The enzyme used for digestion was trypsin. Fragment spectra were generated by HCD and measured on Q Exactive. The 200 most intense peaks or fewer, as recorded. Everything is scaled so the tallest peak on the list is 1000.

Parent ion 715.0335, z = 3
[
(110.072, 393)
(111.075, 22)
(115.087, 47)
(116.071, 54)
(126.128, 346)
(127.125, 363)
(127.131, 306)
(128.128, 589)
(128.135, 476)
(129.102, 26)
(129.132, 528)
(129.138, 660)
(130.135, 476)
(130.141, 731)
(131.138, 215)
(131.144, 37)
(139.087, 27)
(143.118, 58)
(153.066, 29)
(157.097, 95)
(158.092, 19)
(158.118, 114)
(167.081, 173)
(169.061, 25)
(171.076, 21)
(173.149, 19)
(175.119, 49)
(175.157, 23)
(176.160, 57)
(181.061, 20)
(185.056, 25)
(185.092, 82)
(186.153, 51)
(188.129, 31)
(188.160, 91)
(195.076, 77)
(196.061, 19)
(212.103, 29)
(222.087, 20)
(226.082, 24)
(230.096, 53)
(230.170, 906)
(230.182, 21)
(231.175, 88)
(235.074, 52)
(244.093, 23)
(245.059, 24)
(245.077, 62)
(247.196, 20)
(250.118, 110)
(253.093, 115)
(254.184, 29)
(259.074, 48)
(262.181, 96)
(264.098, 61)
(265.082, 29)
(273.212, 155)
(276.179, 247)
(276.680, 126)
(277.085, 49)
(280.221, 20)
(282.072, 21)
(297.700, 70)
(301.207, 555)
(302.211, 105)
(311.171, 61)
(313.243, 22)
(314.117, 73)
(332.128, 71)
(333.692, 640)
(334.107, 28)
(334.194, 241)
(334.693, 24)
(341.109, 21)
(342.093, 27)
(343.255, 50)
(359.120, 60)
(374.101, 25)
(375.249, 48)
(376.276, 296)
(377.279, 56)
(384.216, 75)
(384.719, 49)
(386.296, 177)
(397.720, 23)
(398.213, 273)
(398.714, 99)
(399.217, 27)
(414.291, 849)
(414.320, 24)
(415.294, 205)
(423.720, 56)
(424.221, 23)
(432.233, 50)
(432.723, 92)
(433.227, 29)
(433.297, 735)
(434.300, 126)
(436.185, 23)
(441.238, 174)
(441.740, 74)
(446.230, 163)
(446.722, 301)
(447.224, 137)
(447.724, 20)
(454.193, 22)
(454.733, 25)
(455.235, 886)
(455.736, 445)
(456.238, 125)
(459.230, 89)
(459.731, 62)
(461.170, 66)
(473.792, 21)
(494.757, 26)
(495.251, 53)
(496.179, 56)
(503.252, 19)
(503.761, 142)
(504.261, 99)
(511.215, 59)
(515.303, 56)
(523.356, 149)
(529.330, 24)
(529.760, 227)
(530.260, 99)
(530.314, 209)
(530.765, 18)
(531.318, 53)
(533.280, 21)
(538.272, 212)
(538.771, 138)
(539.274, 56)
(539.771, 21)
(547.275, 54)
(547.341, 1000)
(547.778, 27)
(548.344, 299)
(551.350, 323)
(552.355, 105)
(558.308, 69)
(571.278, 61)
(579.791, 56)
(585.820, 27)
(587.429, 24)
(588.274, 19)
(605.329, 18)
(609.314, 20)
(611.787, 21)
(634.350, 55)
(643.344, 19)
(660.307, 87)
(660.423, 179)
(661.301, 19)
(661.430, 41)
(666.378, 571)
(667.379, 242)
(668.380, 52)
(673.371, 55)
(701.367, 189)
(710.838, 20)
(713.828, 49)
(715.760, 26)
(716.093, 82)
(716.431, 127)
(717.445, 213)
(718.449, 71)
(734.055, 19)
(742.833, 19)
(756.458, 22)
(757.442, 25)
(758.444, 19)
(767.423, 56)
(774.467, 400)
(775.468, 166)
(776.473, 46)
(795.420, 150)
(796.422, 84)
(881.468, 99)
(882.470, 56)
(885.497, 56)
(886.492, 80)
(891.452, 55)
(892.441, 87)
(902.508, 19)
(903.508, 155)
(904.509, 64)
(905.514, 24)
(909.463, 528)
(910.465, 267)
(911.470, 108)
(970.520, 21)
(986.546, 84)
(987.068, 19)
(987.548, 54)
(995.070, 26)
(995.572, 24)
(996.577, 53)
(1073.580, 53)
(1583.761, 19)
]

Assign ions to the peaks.
  376.28 y_1
  433.30 y_2
  547.34 y_3
  660.42 y_4
  717.45 y_5
  774.47 y_6
  903.51 y_7
  301.21 b_1
  414.29 b_2
  551.35 b_3
  276.18 b_3^2+
  666.38 b_4
  333.69 b_4^2+
  795.42 b_5
  398.21 b_5^2+
  909.46 b_6
  455.24 b_6^2+
  503.76 b_7^2+
  547.28 b_8^2+
  529.33 y_3-H2O
  530.31 y_3-NH3
  757.44 y_6-NH3
  885.50 y_7-H2O
  986.55 y_8-CH4SO
  1073.58 y_9-CH4SO
  891.45 b_6-H2O
  892.44 b_6-NH3
  446.23 b_6-H2O^2+
  446.72 b_6-NH3^2+
  494.76 b_7-H2O^2+
  495.25 b_7-NH3^2+
  538.27 b_8-H2O^2+
  611.79 b_9-H2O^2+
  273.21 a_1
  386.30 a_2
  523.36 a_3
  767.42 a_5
  881.47 a_6
  157.10 int(PS-CO)
  167.08 int(PS-H2O)
  185.09 int(PS)
  212.10 int(NP)
  226.08 int(EN-H2O)
  235.07 int(SM(ox))
  244.09 int(EN)
  245.08 int(DE)
  253.09 int(HD)
  259.07 int(M(ox)E-H2O)
  277.09 int(M(ox)E)
  314.12 int(PSM(ox)-H2O)
  332.13 int(PSM(ox))
  334.11 int(M(ox)EG)
  341.11 int(DEN-H2O)
  359.12 int(DEN)
  461.17 int(PSM(ox)E)
  496.18 int(HDEN)
  110.07 imm(H)
  230.17 tag ion
  126.13 tag reporter
  127.13 tag reporter
  127.13 tag reporter
  128.13 tag reporter
  128.14 tag reporter
  129.13 tag reporter
  129.14 tag reporter
  130.14 tag reporter
  130.14 tag reporter
  131.14 tag reporter
  131.14 tag reporter
  111.08 imm(H) M+1
  231.18 tag ion M+1
  276.68 b_3^2+ M+1
  302.21 b_1 M+1
  334.19 b_4^2+ M+1
  334.69 b_4^2+ M+2
  377.28 y_1 M+1
  398.71 b_5^2+ M+1
  399.22 b_5^2+ M+2
  415.29 b_2 M+1
  434.30 y_2 M+1
  447.22 b_6-NH3^2+ M+1
  447.72 b_6-NH3^2+ M+2
  455.74 b_6^2+ M+1
  456.24 b_6^2+ M+2
  504.26 b_7^2+ M+1
  531.32 y_3-NH3 M+1
  538.77 b_8-H2O^2+ M+1
  539.27 b_8-H2O^2+ M+2
  539.77 b_8-H2O^2+ M+3
  547.78 b_8^2+ M+1
  548.34 y_3 M+1
  552.36 b_3 M+1
  661.43 y_4 M+1
  667.38 b_4 M+1
  668.38 b_4 M+2
  718.45 y_5 M+1
  758.44 y_6-NH3 M+1
  775.47 y_6 M+1
  776.47 y_6 M+2
  796.42 b_5 M+1
  882.47 a_6 M+1
  904.51 y_7 M+1
  905.51 y_7 M+2
  910.47 b_6 M+1
  911.47 b_6 M+2
  987.55 y_8-CH4SO M+1

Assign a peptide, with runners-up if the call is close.
(tmt)-AIHDENPSM(ox)EGGINGK(tmt), 99%

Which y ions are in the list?
y1, y2, y3, y4, y5, y6 and y7.

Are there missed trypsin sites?
It has none.

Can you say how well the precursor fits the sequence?
From the calculated m/z, 715.0333, an error of +0.3 ppm follows.

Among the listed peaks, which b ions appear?
b1, b2, b3, b4, b5, b6, b7 and b8.